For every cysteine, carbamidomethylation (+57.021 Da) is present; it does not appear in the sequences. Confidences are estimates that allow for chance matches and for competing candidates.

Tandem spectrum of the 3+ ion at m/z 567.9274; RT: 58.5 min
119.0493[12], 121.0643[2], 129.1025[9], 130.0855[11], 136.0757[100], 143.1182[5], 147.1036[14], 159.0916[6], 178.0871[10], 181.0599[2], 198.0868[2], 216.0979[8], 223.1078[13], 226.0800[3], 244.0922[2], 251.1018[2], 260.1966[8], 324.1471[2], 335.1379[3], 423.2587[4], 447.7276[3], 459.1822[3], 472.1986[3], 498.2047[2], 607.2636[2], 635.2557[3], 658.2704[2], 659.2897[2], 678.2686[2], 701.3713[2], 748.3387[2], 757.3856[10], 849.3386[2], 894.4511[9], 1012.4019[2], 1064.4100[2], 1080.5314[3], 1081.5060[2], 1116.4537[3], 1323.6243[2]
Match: YSQNEWHGNYYLK (prob. 99%)
Chemical formula: C79H104N20O23; Mass error: +1.2 ppm; Matched intensity: 73%
Peaks accounted for: immonium Y (136.0757); a2 (223.1078); y1-NH3 (130.0855); y6 (757.3856); y1-H2O (129.1025); y7 (894.4511); int SQ (216.0979); y2 (260.1966); immonium W (159.0916); y3 (423.2587); int GNY (335.1379); b9 (1116.4537); y8 (1080.5314); int SQNE (459.1822); y7^2 (447.7276); int NE (244.0922); int WH (324.1471); y10 (1323.6243); b2 (251.1018); int SQ-H2O (198.0868)

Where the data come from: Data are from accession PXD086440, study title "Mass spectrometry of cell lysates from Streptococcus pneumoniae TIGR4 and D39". The study's record names Streptococcus pneumoniae TIGR4 and Streptococcus pneumoniae D39. The sample: strain: TIGR4; genotype: wild type; material: cell lysate; extract: size-exclusion fractions 4-5, >10 kDa, SDS-PAGE band. Proteins were proteolysed with trypsin. Data were collected on Q Exactive HF.